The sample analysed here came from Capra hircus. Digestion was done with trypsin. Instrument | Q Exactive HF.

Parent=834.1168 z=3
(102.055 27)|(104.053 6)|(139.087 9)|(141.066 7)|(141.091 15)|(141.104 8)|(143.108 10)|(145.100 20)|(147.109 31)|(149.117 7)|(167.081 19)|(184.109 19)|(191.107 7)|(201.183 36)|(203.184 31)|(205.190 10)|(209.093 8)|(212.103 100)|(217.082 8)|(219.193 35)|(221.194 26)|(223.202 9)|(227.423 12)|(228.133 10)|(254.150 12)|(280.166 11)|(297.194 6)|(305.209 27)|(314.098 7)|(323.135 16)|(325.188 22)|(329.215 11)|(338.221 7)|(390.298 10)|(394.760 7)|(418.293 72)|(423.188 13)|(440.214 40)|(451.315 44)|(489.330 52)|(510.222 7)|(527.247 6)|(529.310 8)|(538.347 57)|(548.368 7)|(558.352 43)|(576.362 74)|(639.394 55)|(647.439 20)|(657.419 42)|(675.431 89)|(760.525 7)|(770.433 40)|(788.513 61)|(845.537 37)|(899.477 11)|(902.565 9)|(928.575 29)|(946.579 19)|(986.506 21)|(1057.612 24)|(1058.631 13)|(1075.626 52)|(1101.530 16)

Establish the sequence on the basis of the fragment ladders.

At charge 3+, a precursor m/z of 834.1168 gives a neutral mass of 2499.329 Da.

Here is the y series, read from the C-terminus and starting from water plus a proton (19.018):
y1 451.315: +432.297 = K(+304.21)
y2 538.347: +87.032 = S
y3 639.394: +101.047 = T
y4 770.433: +131.039 = M
y5 899.477: +129.044 = E
y6 986.506: +87.029 = S
y7 1101.530: +115.024 = D
Beyond the last y ion, up to the whole peptide (MH+): 1398.81 = a stretch that the mass alone does not identify

Here is the b series, read from the N-terminus and starting from a proton (1.007):
b1 418.293: +417.286 = L/I with the terminal +304.21
b2 489.330: +71.037 = A
b3 576.362: +87.032 = S
b4 675.431: +99.069 = V
b5 788.513: +113.082 = L/I
b6 845.537: +57.024 = G
b7 946.579: +101.042 = T
b8 1075.626: +129.047 = E

From b 1075.626, y 1101.530 and the neutral mass: 324.19 = a stretch that the mass alone does not identify

What the steps support is (itraq8)-LASVLGTE<gap 324.19>DSEMTSK(itraq8); they leave the rest open. I and L are not distinguished.

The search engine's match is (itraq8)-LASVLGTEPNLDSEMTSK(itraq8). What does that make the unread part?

PNL weighs 324.180, for the gap of 324.19.
The whole peptide comes to 2499.335 Da, against 2499.329 measured.

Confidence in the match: 99%
Labelled peaks: 451.32 y1, 538.35 y2, 639.39 y3, 770.43 y4, 899.48 y5, 986.51 y6, 1101.53 y7, 418.29 b1, 489.33 b2, 576.36 b3, 675.43 b4, 788.51 b5, 845.54 b6, 946.58 b7, 1075.63 b8, 558.35 b3-H2O, 657.42 b4-H2O, 928.58 b7-H2O, 1057.61 b8-H2O, 390.30 a1, 548.37 a3, 647.44 a4, 184.11 int. PN-CO, 212.10 int. PN, 217.08 int. SE, 228.13 int. NL, 440.21 int. PNLD, 102.06 imm(E), 104.05 imm(M), 305.21 tag ion